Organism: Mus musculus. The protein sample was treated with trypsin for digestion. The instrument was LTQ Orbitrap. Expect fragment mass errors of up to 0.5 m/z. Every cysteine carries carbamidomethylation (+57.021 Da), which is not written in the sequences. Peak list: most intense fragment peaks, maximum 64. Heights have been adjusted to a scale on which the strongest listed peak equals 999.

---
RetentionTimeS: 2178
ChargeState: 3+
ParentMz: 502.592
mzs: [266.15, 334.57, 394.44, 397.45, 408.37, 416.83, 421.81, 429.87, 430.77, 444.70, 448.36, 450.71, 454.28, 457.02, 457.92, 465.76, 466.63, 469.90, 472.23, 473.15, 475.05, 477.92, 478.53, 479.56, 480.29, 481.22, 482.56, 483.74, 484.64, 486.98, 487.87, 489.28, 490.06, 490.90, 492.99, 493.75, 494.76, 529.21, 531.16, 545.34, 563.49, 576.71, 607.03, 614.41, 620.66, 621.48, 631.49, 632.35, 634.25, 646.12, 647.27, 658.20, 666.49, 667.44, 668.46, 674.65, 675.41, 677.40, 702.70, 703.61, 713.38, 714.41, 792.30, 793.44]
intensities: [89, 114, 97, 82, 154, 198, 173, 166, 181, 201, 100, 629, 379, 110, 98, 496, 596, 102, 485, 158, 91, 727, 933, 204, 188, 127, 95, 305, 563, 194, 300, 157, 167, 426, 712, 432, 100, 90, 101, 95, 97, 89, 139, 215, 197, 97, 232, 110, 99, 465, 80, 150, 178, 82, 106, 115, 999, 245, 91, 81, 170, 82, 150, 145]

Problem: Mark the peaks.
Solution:
y(2)	266.15
y(4)	531.16
y(5)	646.12
y(6) 2+	397.45
y(9) 2+	563.49
y(11) 2+	675.41
y(11) 3+	450.71
y(12) 3+	483.74
b(7)	713.38
b(8) 2+	430.77
b(12) 2+	677.40
y(5) iso1	647.27
b(7) iso1	714.41

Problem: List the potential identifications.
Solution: GVSHGQFFDQHLK(+6)
Posterior probability: 0.99
Close rivals: none close

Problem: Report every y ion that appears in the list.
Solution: y2, y4, y5, y6, y9, y11 and y12.

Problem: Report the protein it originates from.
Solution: Alpha-1,3-mannosyl-glycoprotein 2-beta-N-acetylglucosaminyltransferase (Mgat1, P27808), residues 320 to 332.

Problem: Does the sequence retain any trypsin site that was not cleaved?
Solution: No.